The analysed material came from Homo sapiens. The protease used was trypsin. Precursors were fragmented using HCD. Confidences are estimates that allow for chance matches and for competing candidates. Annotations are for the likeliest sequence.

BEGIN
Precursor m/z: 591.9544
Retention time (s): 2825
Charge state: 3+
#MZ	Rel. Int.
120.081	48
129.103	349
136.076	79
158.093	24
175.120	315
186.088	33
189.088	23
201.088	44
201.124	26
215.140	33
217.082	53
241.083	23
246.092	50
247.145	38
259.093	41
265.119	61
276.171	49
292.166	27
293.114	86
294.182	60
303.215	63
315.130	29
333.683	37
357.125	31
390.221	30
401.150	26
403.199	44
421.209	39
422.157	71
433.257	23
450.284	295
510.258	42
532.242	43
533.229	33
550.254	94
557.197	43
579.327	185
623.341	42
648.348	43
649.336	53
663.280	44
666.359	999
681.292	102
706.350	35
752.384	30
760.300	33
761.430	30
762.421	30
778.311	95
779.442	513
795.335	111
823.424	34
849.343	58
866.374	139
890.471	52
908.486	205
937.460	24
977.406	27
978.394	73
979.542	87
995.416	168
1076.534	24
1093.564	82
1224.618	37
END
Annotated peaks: F immonium (120.08), Y immonium (136.08), y1-NH3 (158.09), y1 (175.12), internal NA (186.09), internal SQ[Deamidated]-CO (189.09), internal AE (201.09), internal IS (201.12), internal SQ[Deamidated] (217.08), internal EE-H2O (241.08), internal MN (246.09), internal EE (259.09), internal YE-CO (265.12), internal FK (276.17), b2 (292.17), internal YE (293.11), y2 (303.22), internal NAE (315.13), y5²⁺ (333.68), y6²⁺ (390.22), b3-H2O (403.20), b3 (421.21), internal YEE (422.16), y3-NH3 (433.26), y3 (450.28), b4-H2O (532.24), b4-NH3 (533.23), b4 (550.25), y4 (579.33), y5-H2O (648.35), y5-NH3 (649.34), b5-H2O (663.28), y5 (666.36), b5 (681.29), y6-H2O (761.43), y6-NH3 (762.42), b6-NH3 (778.31), y6 (779.44), b6 (795.34), b7-NH3 (849.34), b7 (866.37), y7-H2O (890.47), y7 (908.49), b8-H2O (977.41), b8-NH3 (978.39), b8 (995.42), y9-NH3 (1076.53), y9 (1093.56), y10 (1224.62)
Putative peptide: KYEEMNAEISQ[Deamidated]FKR
Estimated probability: 0.99
PTMs: deamidation on Q11; Formula: C77H120N20O26S; Theoretical neutral mass: 1772.8403 Da; Precursor error: +0.6 ppm; Intensity explained: 84%; Bond coverage: 12 of 13; From protein: Guanylate-binding protein 6 (GBP6, Q6ZN66); Location: 567-580; Taxon: Homo sapiens; Measured neutral mass: 1772.841 Da; Residues whose order the peaks leave open: K1-Y2